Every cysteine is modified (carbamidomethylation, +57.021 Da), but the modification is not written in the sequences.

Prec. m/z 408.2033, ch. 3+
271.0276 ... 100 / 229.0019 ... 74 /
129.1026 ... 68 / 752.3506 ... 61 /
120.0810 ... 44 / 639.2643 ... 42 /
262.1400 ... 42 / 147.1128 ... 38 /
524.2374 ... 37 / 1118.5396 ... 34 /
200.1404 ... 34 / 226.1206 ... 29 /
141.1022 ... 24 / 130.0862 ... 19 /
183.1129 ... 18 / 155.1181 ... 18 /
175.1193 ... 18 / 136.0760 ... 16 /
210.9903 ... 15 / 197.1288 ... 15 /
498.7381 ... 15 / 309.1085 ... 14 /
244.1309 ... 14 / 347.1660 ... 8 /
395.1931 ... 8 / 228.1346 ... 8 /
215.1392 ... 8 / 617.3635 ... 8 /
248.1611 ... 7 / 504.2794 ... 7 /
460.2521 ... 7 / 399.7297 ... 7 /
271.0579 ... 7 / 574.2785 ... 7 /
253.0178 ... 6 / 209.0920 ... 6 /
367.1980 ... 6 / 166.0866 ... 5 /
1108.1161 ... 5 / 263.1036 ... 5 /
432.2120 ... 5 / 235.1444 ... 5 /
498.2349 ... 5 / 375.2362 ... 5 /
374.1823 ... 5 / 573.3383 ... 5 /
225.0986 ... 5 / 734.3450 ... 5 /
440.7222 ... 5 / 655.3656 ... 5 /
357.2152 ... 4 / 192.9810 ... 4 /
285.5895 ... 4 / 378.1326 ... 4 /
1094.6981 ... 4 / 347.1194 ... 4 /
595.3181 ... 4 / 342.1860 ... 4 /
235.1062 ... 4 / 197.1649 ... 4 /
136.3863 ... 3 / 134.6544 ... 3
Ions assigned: {"147.1128": "y1 +K", "262.1400": "y2 +D", "524.2374": "y4 +DF", "639.2643": "y5 +D", "752.3506": "y6 +L", "440.7222": "y7(2+) +K", "498.2349": "y8(2+) +D", "228.1346": "b2 +NL", "129.1026": "y1-18", "130.0862": "y1-17", "244.1309": "y2-18", "734.3450": "y6-18", "432.2120": "y7-17(2+)", "200.1404": "a2", "357.2152": "LDK internal", "378.1326": "DDF internal", "120.0810": "immonium F"}
Match: NLDKLDDFDK (secure)
PTMs: none | Molecular formula: C53H83N13O20 | Calculated mass: 1221.5877 Da | Precursor error: +0.3 ppm | Explained intensity: 43% | Backbone bonds with an ion: 7 of 9 | Protein: Phosphoinositide 3-kinase adapter protein 1 isoform X1 (LOC113497785, A0A7E5VY85) | Position in protein: 646-655 | Species: Trichoplusia ni | Residues whose order the peaks leave open: N1-L2, D7-F8

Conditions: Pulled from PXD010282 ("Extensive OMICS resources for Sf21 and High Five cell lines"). Species listed for the study: Spodoptera frugiperda and Trichoplusia ni. The sample: strain: High Five; material: cells; extract: tryptic peptides, high pH reversed-phase prefractionated; method: MaxQuant Andromeda peak list, HCD FTMS. The enzyme used for digestion was trypsin. Fragment peaks have been charge-reduced to 1+ wherever their charge could be determined.